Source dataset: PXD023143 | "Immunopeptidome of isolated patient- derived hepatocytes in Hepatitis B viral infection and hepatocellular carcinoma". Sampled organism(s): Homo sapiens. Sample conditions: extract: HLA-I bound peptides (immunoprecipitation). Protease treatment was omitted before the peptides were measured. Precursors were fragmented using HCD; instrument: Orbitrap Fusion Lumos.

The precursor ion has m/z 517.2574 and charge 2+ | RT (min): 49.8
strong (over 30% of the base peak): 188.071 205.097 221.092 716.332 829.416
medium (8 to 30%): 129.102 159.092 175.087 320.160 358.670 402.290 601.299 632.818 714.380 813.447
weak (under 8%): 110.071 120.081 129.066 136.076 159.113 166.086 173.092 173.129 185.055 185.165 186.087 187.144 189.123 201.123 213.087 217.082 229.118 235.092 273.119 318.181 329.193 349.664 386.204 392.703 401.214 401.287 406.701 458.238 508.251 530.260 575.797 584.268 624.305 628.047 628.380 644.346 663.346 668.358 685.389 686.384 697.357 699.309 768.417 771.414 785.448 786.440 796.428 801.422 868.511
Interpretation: ATRSGQDLW [99%]
PTMs: none; Molecular formula: C44H68N14O15; Error: +1.3 ppm; Explained intensity: 45%; Cleavages seen: 4 of 8; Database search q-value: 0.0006; Source protein: Coiled-coil domain-containing protein 32 (CCDC32, Q9BV29); Residues: 11-19; Order not fixed by the main ion series: A1-T2, S4-D7
Assignments: 205.10 y1; 318.18 y2; 173.09 b2; 329.19 b3; 716.33 b7; 358.67 b7²⁺; 829.42 b8; 699.31 b7-NH3; 349.66 b7-H2O²⁺; 406.70 b8-NH3²⁺; 801.42 a8; 508.25 prec-H2O²⁺; 186.09 internal GQ; 201.12 internal DL-CO; 229.12 internal DL; 273.12 internal SGQ; 159.09 immonium W